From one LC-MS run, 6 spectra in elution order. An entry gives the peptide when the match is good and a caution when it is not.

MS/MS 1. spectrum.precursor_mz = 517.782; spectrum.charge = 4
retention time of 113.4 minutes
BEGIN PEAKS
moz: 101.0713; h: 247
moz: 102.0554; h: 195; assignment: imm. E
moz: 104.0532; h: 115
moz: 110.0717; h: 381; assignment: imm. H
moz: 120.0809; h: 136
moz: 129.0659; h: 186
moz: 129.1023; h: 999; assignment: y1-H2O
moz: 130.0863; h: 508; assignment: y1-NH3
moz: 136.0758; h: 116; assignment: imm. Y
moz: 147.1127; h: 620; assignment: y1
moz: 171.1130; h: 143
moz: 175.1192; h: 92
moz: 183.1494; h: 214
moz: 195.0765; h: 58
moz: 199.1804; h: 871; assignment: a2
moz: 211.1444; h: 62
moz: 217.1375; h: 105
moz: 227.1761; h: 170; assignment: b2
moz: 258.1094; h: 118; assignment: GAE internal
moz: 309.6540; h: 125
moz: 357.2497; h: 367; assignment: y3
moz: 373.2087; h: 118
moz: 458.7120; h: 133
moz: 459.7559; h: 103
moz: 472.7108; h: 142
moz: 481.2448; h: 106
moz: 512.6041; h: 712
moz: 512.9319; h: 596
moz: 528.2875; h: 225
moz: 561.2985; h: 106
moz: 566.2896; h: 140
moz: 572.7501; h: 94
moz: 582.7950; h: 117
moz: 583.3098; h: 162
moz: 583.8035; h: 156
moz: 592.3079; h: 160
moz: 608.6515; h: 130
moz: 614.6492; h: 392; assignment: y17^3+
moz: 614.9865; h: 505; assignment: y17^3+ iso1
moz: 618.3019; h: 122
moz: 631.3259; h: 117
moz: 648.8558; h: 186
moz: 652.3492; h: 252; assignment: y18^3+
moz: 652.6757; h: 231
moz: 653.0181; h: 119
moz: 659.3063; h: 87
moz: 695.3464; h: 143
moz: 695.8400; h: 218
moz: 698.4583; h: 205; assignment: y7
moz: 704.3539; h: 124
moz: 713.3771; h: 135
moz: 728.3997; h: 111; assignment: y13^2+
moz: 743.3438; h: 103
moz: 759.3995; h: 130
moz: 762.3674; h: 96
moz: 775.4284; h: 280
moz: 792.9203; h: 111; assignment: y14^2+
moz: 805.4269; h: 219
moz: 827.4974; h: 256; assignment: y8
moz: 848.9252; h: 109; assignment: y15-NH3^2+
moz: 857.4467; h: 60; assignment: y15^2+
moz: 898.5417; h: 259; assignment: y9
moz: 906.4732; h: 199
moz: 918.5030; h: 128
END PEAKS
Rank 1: LLGAEEKEYHAEGGKVPIK
ID confidence: 0.99
Calculated mass: 2067.1001 Da; Matched intensity: 47%; Species: Homo sapiens; Stretches of unproven order: G3-A4, K7-H10, G13-V16, P17-I18

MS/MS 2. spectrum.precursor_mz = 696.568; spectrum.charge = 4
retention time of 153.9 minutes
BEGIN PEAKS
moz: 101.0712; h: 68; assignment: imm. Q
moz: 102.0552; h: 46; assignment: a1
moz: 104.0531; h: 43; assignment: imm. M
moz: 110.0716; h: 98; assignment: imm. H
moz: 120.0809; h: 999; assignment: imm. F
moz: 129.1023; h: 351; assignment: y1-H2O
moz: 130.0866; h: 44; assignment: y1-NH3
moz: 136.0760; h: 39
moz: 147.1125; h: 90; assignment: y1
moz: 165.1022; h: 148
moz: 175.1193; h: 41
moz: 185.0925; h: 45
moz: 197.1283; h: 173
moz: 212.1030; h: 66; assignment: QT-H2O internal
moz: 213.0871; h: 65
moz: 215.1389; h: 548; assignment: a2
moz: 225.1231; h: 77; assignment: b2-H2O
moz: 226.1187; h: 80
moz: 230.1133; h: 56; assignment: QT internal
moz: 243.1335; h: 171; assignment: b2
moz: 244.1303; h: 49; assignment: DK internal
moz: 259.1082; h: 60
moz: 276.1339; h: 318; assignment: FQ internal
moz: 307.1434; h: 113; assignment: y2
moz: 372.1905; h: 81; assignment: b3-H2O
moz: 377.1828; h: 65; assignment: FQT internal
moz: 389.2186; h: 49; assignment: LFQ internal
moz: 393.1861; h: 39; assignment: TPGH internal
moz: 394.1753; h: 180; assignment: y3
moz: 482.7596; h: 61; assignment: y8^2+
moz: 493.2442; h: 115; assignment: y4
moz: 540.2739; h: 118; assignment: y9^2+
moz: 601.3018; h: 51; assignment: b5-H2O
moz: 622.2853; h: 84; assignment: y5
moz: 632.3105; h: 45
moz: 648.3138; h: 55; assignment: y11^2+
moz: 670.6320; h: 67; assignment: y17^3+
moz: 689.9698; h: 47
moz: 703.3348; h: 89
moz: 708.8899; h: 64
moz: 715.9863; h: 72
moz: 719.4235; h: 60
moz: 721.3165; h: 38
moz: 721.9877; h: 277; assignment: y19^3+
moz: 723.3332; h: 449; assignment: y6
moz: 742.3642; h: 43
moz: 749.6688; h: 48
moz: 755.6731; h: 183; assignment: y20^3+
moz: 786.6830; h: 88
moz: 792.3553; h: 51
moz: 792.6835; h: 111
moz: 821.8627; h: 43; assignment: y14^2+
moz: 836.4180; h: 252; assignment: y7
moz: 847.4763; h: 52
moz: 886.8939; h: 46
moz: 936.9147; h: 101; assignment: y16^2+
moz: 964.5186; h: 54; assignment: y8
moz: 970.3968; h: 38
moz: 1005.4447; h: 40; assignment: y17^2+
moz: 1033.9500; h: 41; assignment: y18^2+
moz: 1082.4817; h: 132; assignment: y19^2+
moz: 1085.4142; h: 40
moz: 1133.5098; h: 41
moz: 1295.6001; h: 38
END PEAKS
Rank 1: ELFQTPGHTEESMTDDKITEVSC(+57.02)K via the M+1 peak
ID confidence: 0.90
Calculated mass: 2781.2473 Da; Matched intensity: 77%; Species: Homo sapiens; Stretches of unproven order: E1-L2, F3-Q4, T9-E10, E11-M13, T14-D15

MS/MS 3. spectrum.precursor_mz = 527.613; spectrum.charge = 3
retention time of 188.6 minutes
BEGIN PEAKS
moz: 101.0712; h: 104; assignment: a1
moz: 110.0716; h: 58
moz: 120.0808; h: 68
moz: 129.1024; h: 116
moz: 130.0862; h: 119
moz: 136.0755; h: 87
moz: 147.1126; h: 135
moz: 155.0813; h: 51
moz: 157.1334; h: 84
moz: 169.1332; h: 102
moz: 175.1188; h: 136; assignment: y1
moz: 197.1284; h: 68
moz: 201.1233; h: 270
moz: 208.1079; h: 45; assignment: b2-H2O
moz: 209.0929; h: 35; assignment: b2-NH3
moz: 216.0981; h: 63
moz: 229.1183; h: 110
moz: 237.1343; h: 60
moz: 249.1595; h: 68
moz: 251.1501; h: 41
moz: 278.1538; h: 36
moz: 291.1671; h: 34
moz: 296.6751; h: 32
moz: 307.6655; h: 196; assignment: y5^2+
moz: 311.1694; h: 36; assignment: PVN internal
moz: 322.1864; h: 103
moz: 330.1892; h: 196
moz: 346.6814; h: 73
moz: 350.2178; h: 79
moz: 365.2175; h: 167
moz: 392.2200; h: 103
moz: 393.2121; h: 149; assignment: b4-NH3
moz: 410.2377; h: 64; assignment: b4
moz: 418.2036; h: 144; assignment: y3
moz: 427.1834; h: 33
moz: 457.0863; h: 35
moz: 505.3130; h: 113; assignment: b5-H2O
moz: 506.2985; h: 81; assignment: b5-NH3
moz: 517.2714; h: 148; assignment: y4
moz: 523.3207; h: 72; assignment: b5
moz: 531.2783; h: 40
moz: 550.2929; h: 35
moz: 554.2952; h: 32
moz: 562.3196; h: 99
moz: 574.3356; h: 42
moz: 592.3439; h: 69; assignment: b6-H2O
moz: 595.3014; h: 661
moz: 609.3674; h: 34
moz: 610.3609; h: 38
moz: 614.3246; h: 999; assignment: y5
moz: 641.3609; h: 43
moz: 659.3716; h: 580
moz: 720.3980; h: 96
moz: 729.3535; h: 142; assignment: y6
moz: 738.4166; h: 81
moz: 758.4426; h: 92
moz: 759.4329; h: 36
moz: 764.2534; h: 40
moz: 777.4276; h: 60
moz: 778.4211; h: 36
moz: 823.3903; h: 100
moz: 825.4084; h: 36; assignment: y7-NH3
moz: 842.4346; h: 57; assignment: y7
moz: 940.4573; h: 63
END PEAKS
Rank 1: QPAIISQ(+0.98)LDPVNER
ID confidence: 0.75
Other possibilities: QPAIISQLDPVNER via the M+1 peak (0.25)
Species: Homo sapiens

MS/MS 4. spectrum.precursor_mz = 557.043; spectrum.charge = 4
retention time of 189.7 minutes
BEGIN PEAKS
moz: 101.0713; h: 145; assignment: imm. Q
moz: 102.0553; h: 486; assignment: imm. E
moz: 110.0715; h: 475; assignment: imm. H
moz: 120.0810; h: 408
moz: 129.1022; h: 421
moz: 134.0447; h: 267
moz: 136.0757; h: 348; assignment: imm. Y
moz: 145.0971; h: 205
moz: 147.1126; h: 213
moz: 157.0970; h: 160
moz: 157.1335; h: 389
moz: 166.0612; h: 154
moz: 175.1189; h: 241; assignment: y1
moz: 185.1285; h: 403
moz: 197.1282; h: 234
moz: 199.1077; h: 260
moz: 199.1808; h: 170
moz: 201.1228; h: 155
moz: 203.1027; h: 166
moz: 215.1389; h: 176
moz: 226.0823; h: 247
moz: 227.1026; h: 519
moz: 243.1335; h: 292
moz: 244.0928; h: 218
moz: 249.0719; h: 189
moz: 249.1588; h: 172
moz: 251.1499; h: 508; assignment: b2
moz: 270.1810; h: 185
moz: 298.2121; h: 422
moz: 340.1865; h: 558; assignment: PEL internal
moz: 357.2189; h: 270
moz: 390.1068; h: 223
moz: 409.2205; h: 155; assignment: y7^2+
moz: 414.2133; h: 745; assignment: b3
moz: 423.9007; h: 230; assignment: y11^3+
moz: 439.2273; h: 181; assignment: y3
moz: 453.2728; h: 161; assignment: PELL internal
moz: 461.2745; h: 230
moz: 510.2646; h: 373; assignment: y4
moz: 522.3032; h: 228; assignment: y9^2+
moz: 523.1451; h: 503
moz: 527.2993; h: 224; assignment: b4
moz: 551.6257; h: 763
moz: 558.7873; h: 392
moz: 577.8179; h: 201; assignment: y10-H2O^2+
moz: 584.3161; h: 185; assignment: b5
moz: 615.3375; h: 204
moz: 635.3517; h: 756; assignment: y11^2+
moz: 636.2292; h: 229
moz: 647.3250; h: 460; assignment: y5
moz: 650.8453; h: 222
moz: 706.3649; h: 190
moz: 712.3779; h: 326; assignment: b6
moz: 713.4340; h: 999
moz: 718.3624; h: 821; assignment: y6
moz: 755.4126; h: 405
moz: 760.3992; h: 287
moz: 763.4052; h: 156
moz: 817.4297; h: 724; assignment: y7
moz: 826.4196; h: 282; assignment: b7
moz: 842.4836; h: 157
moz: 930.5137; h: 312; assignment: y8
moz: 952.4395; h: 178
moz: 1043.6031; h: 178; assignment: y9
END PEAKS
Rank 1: IHYIGQNEPELLVAHAYTR via the M+1 peak
ID confidence: 0.90
Calculated mass: 2223.1437 Da; Matched intensity: 45%; Species: Homo sapiens; Stretches of unproven order: I1-H2, P9-E10, Y17-T18

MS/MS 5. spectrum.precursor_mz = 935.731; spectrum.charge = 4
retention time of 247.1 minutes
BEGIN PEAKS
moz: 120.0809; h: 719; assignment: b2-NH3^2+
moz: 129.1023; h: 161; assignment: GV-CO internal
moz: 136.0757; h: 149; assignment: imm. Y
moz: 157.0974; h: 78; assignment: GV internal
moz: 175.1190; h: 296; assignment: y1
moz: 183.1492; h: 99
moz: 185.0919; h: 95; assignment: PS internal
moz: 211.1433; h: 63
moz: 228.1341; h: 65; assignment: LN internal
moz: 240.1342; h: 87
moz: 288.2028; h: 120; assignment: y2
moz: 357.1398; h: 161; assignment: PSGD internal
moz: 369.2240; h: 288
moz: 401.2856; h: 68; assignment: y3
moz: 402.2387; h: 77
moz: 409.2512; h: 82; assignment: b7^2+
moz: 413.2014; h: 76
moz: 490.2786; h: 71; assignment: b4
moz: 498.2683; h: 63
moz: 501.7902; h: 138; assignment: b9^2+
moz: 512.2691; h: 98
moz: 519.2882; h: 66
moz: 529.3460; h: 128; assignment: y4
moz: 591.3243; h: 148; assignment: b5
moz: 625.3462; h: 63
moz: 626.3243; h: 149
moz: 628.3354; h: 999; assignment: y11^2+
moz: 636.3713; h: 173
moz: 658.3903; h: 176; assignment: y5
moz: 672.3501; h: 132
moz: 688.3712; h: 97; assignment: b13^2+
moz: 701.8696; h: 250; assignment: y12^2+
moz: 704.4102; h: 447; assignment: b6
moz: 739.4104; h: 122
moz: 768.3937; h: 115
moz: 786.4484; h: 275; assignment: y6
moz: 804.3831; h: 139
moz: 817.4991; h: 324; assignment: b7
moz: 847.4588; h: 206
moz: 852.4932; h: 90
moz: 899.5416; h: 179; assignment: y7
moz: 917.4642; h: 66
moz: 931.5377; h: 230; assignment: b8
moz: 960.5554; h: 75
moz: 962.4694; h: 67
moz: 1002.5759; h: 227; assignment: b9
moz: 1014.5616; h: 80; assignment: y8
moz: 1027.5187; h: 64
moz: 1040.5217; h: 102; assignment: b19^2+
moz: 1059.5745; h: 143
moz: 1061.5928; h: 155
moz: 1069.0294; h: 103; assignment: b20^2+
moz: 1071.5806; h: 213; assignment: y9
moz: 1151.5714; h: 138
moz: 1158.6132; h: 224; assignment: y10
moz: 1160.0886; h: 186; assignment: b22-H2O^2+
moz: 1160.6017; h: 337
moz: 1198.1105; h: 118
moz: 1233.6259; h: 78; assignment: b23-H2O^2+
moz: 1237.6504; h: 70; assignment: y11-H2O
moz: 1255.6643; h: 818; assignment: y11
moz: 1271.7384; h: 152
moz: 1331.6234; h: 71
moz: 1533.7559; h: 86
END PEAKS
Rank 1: RVYATILNAGTNTDGFKEQGVTFPSGDIQEQLIR via the M+1 peak
ID confidence: 0.90
Calculated mass: 3737.9013 Da; Matched intensity: 68%; Species: Homo sapiens; Stretches of unproven order: R1-A4, G10-T13, D14-Q19, V21-T22

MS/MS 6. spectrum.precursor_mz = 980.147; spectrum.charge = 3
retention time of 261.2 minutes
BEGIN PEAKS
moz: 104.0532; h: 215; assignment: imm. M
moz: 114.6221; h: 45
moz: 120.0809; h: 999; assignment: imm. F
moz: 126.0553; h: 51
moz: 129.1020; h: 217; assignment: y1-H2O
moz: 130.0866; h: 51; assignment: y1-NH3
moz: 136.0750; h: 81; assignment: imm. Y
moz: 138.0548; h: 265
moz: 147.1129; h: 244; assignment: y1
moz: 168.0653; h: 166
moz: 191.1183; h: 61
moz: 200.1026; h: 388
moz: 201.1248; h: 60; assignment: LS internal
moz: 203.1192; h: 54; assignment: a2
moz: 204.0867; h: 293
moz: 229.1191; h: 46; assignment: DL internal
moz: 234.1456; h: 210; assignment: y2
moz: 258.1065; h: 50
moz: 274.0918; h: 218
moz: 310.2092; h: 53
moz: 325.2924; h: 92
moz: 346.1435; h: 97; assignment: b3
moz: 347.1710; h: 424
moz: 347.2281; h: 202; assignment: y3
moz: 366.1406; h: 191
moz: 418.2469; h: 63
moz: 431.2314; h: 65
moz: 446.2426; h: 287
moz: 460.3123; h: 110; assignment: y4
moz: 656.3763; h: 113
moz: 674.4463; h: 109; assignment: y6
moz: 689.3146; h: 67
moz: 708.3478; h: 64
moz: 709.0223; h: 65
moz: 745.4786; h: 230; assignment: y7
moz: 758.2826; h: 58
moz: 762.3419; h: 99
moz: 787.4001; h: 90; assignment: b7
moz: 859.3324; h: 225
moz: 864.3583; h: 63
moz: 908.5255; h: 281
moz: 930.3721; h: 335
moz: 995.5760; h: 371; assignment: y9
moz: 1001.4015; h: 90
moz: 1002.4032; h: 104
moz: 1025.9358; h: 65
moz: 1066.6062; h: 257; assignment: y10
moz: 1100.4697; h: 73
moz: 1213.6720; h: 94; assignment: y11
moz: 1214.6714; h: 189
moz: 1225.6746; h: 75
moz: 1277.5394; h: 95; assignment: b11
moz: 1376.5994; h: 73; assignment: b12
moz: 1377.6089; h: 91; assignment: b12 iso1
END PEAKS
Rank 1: MVDLTQVMDDEVFMAFASYATIILSK
ID confidence: 0.99
Calculated mass: 2937.4214 Da; Matched intensity: 46%; Species: Homo sapiens; Stretches of unproven order: M1-D3, L4-V7, M8-E11, F13-A15, S18-Y19, T21-I22

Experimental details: The origin of the sample is Homo sapiens. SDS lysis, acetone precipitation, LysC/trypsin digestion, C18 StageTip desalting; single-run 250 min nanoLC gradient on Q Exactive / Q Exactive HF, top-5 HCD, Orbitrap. The sample: material: cell line; strain: PEO1. The peptides result from digestion with trypsin. Fragmentation method: HCD.